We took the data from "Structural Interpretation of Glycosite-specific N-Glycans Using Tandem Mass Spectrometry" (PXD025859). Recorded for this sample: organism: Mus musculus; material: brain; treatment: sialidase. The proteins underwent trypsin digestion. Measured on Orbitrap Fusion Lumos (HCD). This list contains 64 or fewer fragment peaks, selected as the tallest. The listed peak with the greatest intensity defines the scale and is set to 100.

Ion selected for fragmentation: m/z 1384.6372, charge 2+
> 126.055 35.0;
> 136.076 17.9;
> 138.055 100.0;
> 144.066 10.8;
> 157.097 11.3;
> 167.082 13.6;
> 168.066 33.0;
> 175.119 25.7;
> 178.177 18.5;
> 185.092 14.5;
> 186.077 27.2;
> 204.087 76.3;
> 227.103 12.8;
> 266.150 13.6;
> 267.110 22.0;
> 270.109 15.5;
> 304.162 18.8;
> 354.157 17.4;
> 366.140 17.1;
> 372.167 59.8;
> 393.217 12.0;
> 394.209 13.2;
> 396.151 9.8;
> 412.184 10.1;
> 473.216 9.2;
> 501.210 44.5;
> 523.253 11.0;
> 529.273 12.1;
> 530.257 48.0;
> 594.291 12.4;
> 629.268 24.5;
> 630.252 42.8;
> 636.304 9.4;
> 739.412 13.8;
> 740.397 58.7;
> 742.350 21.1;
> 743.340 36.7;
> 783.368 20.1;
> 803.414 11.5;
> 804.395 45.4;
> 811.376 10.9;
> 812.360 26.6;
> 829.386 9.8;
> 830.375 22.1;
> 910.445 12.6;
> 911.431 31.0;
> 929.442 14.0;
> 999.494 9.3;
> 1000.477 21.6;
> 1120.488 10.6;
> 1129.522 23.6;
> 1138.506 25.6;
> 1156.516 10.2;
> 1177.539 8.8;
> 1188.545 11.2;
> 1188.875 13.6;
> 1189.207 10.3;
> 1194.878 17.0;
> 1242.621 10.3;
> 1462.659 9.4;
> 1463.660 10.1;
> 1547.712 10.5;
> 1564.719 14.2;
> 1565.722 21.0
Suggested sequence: AYHEQ[Deamidated]LSVAEITNAC[Carbamidomethyl]FEPANQ[Deamidated]M[Oxidation]VK
Probability: 75%
Could also be: AYHEQ[Deamidated]LSVAEITNAC[Carbamidomethyl]FEPAN[Deamidated]QM[Oxidation]VK, 20%
Precursor neutral mass: 2767.260 Da
Fragment matches (top candidate):
m/z 136.076: Imm-Y
m/z 354.157: b3-H2O
m/z 372.167: b3
m/z 393.217: y3
m/z 396.151: internal-HEQ[Deamidated]
m/z 412.184: internal-EPAN
m/z 473.216: a4
m/z 501.210: b4
m/z 630.252: b5
m/z 636.304: y5
m/z 740.397: y7-CH4SO
m/z 743.340: b6
m/z 804.395: y7
m/z 811.376: y14-H2O^2
m/z 812.360: b7-H2O
m/z 830.375: b7
m/z 911.431: b8-H2O
m/z 929.442: b8
m/z 1000.477: b9
m/z 1129.522: b10
m/z 1188.545: b21^2
m/z 1242.621: b11